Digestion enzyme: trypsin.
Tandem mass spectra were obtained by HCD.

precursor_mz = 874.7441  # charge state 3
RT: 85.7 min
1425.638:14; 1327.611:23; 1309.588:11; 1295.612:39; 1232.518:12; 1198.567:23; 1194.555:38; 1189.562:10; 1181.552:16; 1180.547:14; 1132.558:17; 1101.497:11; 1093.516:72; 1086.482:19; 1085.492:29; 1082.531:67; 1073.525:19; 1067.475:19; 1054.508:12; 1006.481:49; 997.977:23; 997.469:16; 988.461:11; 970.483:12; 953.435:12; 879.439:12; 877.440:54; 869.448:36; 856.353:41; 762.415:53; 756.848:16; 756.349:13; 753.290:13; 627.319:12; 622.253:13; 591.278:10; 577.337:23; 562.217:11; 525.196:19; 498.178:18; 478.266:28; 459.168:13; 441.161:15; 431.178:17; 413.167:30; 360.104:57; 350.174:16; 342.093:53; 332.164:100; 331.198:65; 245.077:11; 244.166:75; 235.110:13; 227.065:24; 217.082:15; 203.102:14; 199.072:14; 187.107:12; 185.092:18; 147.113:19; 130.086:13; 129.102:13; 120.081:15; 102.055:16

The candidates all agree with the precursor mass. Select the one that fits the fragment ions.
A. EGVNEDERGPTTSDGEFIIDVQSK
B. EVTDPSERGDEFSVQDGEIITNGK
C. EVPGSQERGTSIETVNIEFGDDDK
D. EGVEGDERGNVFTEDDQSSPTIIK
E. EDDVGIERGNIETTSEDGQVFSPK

Option: E; peptide: EDDVGIERGNIETTSEDGQVFSPK. How many b and y ions does each candidate match? 1 for A, 3 for B, 2 for C, 1 for D and 20 for E.

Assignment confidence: 0.99
Annotation:
102.06 → a1
120.08 → imm F
129.10 → y1-H2O
130.09 → y1-NH3
147.11 → y1
185.09 → internal SP
203.10 → internal TT
217.08 → a2
227.07 → b2-H2O
244.17 → y2
245.08 → b2
331.20 → y3
342.09 → b3-H2O
360.10 → b3
431.18 → a4
441.16 → b4-H2O
459.17 → b4
478.27 → y4
498.18 → b5-H2O
577.34 → y5
591.28 → b11-NH3²⁺
756.35 → b14-H2O²⁺
756.85 → b14-NH3²⁺
762.42 → y7
877.44 → y8
953.44 → b9-H2O
988.46 → y9-H2O
997.47 → y18²⁺
997.98 → y18²⁺ iso1
1006.48 → y9
1067.48 → b10-H2O
1073.53 → y20-H2O²⁺
1082.53 → y20²⁺
1085.49 → b10
1093.52 → y10
1180.55 → b11-H2O
1181.55 → b11-NH3
1189.56 → y22²⁺
1194.56 → y11
1198.57 → b11
1295.61 → y12
1309.59 → b12-H2O
1327.61 → b12